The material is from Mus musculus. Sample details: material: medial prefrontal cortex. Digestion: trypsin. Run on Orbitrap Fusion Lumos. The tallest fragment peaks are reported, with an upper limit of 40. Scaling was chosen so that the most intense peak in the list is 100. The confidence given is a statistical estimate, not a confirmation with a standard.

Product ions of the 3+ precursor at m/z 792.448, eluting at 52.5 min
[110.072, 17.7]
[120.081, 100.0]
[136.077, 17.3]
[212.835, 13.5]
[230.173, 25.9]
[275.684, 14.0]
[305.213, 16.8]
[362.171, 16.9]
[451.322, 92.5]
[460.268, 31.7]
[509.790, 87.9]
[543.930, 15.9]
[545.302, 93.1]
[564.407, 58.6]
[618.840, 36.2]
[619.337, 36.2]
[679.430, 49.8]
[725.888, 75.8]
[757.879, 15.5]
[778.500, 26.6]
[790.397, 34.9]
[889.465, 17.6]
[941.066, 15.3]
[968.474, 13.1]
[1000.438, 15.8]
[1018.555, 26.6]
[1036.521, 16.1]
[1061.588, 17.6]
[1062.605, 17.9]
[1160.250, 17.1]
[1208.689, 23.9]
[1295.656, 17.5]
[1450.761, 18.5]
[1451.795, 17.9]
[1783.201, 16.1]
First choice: [TMTpro]-RGSEGGVAAFVDFVDIK[TMTpro], probability 99%
Theoretical neutral mass: 2374.3142 Da
Intensity explained: 65%
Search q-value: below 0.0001
From protein: Msx2-interacting protein (Spen, Q62504)
Protein positions: 41-57
Protein's organism: Mus musculus
Neutral mass: 2374.322 Da
Peaks accounted for:
F immonium	120.081
whole tag	305.213
internal FVD	362.171
y1	451.322
b8^2	509.790
b9^2	545.302
y2	564.407
b10^2	618.840
b10^2 13C	619.337
y3	679.430
b12^2	725.888
y4	778.500
b8	1018.555
b12	1450.761